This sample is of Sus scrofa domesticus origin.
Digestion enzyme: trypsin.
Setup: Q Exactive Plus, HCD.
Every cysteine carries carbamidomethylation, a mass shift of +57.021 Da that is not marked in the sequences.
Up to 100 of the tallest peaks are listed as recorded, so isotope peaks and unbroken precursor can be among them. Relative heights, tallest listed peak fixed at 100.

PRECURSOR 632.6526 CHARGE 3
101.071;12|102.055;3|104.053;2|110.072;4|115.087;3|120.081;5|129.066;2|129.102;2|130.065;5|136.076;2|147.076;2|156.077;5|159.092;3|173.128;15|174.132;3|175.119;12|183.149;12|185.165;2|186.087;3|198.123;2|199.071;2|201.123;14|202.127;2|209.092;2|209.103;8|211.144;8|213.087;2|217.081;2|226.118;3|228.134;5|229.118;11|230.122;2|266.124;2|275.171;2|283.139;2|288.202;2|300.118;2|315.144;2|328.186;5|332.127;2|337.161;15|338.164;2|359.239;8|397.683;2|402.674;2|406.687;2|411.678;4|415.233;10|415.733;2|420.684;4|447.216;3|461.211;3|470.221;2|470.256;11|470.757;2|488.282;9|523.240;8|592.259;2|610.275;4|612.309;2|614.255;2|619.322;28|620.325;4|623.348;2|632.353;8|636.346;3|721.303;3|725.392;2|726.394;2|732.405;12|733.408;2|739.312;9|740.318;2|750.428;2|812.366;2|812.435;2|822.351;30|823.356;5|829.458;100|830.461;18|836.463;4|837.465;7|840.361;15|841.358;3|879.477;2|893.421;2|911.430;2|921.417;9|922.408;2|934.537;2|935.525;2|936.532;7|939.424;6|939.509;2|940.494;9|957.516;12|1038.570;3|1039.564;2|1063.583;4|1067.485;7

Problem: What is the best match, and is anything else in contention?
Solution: AHQWSETVQPIMEALR
Match confidence: confident

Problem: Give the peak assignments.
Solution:
m/z 101.071: Q immonium
m/z 102.055: E immonium
m/z 104.053: M immonium
m/z 110.072: H immonium
m/z 159.092: W immonium
m/z 173.128: internal-TV-CO
m/z 174.132: internal-TV-CO isotope
m/z 175.119: y1
m/z 183.149: internal-PI-CO
m/z 198.123: internal-QP-CO
m/z 199.071: internal-SE-H2O
m/z 201.123: internal-TV
m/z 202.127: internal-TV isotope
m/z 209.103: b2
m/z 211.144: internal-PI
m/z 217.081: internal-SE
m/z 226.118: internal-QP
m/z 228.134: internal-VQ
m/z 266.124: internal-HQ
m/z 288.202: y2
m/z 315.144: internal-QW
m/z 332.127: internal-MEA
m/z 337.161: b3
m/z 338.164: b3 isotope
m/z 359.239: y3
m/z 411.678: b7-H2O^2
m/z 415.233: y7^2
m/z 415.733: y7^2 isotope
m/z 420.684: b7^2
m/z 461.211: b8-H2O^2
m/z 470.221: b8^2
m/z 470.256: y8-H2O^2
m/z 470.757: y8-H2O^2 isotope
m/z 488.282: y4
m/z 523.240: b4
m/z 592.259: b5-H2O
m/z 610.275: b5
m/z 619.322: y5
m/z 620.325: y5 isotope
m/z 721.303: b6-H2O
m/z 732.405: y6
m/z 733.408: y6 isotope
m/z 739.312: b6
m/z 740.318: b6 isotope
m/z 812.366: a7
m/z 812.435: y7-NH3
m/z 822.351: b7-H2O
m/z 823.356: b7-H2O isotope
m/z 829.458: y7
m/z 830.461: y7 isotope
m/z 840.361: b7
m/z 841.358: b7 isotope
m/z 911.430: a8
m/z 921.417: b8-H2O
m/z 922.408: b8-NH3
m/z 939.424: b8
m/z 939.509: y8-H2O
m/z 940.494: y8-NH3
m/z 957.516: y8
m/z 1038.570: y9-H2O
m/z 1067.485: b9

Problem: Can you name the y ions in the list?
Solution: y1, y2, y3, y4, y5, y6, y7 and y8.

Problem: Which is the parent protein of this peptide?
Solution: COP9 signalosome complex subunit 8 (A0A8D1RF58), residues 106 to 121 (not unique: other genes encoding it, 3).